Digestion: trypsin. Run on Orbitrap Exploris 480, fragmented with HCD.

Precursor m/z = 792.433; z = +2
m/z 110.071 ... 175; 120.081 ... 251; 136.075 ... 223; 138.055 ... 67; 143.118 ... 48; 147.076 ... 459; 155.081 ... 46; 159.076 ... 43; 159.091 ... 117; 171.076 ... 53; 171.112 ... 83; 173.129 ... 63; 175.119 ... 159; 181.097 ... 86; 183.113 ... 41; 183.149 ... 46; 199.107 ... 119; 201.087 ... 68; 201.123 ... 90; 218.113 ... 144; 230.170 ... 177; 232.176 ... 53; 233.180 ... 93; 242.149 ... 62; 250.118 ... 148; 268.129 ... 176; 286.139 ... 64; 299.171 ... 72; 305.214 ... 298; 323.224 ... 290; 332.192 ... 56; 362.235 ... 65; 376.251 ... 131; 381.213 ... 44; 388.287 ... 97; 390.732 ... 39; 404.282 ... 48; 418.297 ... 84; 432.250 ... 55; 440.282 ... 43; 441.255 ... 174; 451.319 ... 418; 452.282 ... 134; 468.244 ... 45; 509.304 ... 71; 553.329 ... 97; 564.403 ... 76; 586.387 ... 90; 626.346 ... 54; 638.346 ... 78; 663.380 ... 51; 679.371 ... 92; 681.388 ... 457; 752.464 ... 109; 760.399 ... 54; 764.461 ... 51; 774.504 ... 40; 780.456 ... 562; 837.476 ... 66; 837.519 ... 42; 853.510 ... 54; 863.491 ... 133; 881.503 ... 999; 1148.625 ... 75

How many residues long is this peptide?
Its length is 12 residues.

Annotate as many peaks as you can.
imm F 120.081
y1 147.076
internal-SA 159.076
internal-TP-CO 171.112
internal-VT-CO 173.129
internal-TP-H2O 181.097
internal-VT-H2O 183.113
internal-TP 199.107
y2-NH3 201.087
internal-VT 201.123
y2 218.113
internal-PTS-H2O 268.129
internal-PTS 286.139
intact tag 305.214
b1 452.282
b2 553.329
b3-H2O 663.380
b3 681.388
a4 752.464
b4 780.456
a5 853.510
b5-H2O 863.491
b5 881.503
b8-H2O 1148.625

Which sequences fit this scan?
- [+304.2071]-FTQVTPTSLSAQ (99%)